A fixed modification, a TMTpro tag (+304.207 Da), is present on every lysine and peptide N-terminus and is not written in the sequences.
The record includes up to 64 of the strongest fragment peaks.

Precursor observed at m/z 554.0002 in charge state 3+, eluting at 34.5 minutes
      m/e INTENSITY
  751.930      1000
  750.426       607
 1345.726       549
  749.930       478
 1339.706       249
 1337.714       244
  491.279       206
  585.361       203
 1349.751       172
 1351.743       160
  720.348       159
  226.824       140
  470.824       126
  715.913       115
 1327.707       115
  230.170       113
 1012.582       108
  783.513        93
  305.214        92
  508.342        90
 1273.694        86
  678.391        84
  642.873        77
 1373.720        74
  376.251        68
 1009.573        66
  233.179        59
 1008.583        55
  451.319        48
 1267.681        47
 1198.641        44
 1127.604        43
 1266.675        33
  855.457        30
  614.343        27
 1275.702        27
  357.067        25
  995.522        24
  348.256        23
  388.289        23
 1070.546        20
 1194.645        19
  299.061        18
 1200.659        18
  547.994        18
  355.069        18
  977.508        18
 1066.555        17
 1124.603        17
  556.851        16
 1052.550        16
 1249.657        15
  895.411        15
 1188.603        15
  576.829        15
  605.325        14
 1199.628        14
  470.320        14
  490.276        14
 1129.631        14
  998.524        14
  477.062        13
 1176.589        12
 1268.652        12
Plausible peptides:
1. ADGGDKGK - 99%
Elemental formula: C53[13C]21H125N13[15N]6O22
Theoretical neutral mass: 1658.9773 Da
Mass error: +0.9 ppm
Explained intensity: 18%
Order not fixed by the main ion series: none
Assignments: 491.28 = b(2); 585.36 = y(6)(2+); 720.35 = b(5); 470.82 = y(3)(2+); 305.21 = whole tag; 508.34 = y(2); 642.87 = y(7)(2+); 376.25 = b(1); 451.32 = y(1); 348.26 = a(1); 547.99 = prec-H2O(3+); 556.85 = y(5)(2+); 576.83 = b(6)(2+); 605.33 = b(4)

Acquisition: enzyme=trypsin. Recorded on Orbitrap Fusion Lumos.